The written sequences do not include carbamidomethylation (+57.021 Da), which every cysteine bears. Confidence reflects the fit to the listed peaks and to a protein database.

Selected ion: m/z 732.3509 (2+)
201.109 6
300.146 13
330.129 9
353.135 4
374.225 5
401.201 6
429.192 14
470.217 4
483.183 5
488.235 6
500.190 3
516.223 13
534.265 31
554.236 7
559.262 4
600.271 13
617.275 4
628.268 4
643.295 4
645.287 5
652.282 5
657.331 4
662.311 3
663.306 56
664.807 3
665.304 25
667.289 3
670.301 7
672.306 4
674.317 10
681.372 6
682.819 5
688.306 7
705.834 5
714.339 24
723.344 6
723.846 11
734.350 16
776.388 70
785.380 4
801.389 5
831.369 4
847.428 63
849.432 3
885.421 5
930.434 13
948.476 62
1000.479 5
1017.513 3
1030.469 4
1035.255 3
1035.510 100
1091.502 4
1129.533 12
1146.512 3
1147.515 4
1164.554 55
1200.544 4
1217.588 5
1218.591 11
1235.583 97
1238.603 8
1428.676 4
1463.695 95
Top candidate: VEAESTALECNLK
Match probability: 0.99
Elemental formula: C60H102N16O24S; Calculated mass: 1462.6974 Da; Precursor mass error: -6.9 ppm; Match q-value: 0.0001; Taxon: Periconia digitata; Termini: one end was not made by the enzyme; Stretches of unproven order: C10-K13
What each peak is:
201.109 6 none
300.146 13 none
330.129 9 int. EAE
353.135 4 none
374.225 5 none
401.201 6 a4
429.192 14 b4
470.217 4 none
483.183 5 none
488.235 6 none
500.190 3 none
516.223 13 b5
534.265 31 y4
554.236 7 none
559.262 4 none
600.271 13 none
617.275 4 b6
628.268 4 none
643.295 4 none
645.287 5 y5-H2O
652.282 5 none
657.331 4 none
662.311 3 none
663.306 56 y5
664.807 3 none
665.304 25 none
667.289 3 none
670.301 7 b7-H2O
672.306 4 none
674.317 10 y12-NH3 2+
681.372 6 none
682.819 5 y12 2+
688.306 7 b7
705.834 5 none
714.339 24 none
723.344 6 p-H2O 2+
723.846 11 p-NH3 2+
734.350 16 none
776.388 70 y6
785.380 4 none
801.389 5 b8
831.369 4 none
847.428 63 y7
849.432 3 none
885.421 5 none
930.434 13 b9
948.476 62 y8
1000.479 5 none
1017.513 3 y9-H2O
1030.469 4 none
1035.255 3 none
1035.510 100 y9
1091.502 4 none
1129.533 12 none
1146.512 3 none
1147.515 4 y10-NH3
1164.554 55 y10
1200.544 4 none
1217.588 5 y11-H2O
1218.591 11 none
1235.583 97 y11
1238.603 8 none
1428.676 4 none
1463.695 95 p

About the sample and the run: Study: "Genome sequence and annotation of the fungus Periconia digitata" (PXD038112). Biological source: Periconia digitata. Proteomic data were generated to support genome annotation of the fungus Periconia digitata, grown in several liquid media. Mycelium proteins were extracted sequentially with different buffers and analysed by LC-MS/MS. Sample conditions: strain: Y3 (CNCM I-4278); material: mycelium. Enzyme used for proteolysis: trypsin. Recorded on timsTOF Pro.